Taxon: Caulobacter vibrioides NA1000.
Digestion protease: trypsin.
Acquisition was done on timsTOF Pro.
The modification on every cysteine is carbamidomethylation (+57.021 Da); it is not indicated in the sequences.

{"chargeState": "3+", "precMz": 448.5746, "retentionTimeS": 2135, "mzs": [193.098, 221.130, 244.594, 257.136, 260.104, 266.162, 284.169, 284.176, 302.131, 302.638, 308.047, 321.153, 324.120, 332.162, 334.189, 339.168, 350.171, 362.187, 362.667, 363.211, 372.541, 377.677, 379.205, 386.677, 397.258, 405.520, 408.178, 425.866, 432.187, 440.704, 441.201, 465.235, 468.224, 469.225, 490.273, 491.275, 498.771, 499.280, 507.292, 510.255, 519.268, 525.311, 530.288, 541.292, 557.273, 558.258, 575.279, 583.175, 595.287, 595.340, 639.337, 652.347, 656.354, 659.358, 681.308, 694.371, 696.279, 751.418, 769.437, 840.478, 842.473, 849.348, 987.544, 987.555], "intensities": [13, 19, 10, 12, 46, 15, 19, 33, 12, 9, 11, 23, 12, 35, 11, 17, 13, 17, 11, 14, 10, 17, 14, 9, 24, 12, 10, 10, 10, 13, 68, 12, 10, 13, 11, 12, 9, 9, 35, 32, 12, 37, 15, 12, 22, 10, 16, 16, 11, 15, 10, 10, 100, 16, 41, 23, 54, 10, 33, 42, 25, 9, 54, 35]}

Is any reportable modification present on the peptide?
Nope.

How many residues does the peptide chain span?
12 residues.

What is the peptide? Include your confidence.
1. GPTTFALMQLHK - 99%

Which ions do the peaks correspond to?
y2-H2O 266.162
y2 284.169
int TTF-H2O 332.162
b4-H2O 339.168
int TTF 350.171
y3 397.258
y4 525.311
b6-H2O 557.273
b6 575.279
y5-NH3 639.337
y5 656.354
y6 769.437
y7 840.478
y8 987.544

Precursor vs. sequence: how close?
The computed m/z is 448.5762; the error is therefore -3.5 ppm.

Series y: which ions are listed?
y2, y3, y4, y5, y6, y7 and y8.